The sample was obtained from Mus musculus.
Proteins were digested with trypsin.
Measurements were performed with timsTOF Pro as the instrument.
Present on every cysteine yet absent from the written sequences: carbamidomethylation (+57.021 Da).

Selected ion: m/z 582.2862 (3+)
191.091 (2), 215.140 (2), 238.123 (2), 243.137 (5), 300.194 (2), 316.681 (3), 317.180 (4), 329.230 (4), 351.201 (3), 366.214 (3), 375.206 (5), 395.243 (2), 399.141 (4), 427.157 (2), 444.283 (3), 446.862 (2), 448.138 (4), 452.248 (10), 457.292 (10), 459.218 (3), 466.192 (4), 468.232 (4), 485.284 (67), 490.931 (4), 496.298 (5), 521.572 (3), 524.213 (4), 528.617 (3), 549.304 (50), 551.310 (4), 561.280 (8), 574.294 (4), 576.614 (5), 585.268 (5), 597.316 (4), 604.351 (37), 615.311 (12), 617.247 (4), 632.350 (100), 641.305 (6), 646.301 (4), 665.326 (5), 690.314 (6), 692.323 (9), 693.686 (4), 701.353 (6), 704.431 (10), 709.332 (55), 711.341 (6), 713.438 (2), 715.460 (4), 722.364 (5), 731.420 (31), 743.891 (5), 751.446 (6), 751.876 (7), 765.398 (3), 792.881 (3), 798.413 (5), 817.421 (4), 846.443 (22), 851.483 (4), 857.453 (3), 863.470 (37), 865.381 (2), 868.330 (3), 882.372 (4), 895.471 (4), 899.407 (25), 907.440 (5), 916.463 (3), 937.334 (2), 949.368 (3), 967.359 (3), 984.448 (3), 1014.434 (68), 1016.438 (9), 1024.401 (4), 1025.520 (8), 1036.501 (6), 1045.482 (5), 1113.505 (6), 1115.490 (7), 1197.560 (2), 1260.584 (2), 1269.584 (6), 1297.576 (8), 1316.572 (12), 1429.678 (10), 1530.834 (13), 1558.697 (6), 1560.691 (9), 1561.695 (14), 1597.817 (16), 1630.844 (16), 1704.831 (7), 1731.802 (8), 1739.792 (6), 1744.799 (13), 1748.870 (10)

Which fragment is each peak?
b5: 632.350
y8: 1014.434
b4: 485.284
y6: 709.332
y5: 549.304
b6: 731.420
y7: 899.407
b7: 846.443
y4: 452.248
y9: 1113.505
precursor-NH3+++: 576.614
y7-NH3: 882.372
a3: 329.230
b5++: 316.681
y3: 351.201
b6++: 366.214
y10: 1260.584

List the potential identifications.
* RSIQFVDW(+3.99)CPTGFK (prob. 90%)

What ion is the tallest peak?
That peak, m/z 632.350, is b5: the first 5 residues (RSIQF), charge 1+.

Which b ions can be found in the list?
b4, b5, b6 and b7.